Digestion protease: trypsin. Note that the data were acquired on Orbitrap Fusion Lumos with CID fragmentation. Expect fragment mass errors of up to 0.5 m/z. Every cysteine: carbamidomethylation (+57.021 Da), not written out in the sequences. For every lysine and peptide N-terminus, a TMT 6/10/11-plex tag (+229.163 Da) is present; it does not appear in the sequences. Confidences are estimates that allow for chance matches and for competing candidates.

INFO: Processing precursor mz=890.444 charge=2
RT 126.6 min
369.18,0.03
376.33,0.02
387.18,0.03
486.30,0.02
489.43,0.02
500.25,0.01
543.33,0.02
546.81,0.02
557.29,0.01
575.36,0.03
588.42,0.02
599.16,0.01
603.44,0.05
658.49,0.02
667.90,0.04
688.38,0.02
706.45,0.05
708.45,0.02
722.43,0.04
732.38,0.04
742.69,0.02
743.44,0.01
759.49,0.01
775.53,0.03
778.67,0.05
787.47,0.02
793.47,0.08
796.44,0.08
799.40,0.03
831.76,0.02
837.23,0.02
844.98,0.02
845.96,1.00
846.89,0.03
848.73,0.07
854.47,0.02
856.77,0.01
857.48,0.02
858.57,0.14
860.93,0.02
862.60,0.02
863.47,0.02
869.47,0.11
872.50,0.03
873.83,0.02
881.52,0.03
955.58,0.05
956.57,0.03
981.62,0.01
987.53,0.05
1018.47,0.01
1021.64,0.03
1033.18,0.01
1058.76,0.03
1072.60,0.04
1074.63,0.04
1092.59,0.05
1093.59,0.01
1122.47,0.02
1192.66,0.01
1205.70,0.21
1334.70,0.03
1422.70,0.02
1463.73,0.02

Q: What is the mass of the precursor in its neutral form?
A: The expression (m/z − 1.00728) × 2 evaluates to 1778.873 Da.

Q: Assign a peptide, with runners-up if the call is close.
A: QGQYSPMAIEEQVA
Confidence: 99%

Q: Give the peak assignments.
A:
387.18  a2
575.36  y5
706.45  b4
775.53  b5-H2O
793.47  b5
881.52  precursor-H2O 2+
987.53  y9
1021.64  b7
1092.59  b8
1093.59  b8 M+1
1205.70  b9
1334.70  b10
1463.73  b11

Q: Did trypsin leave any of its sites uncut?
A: No.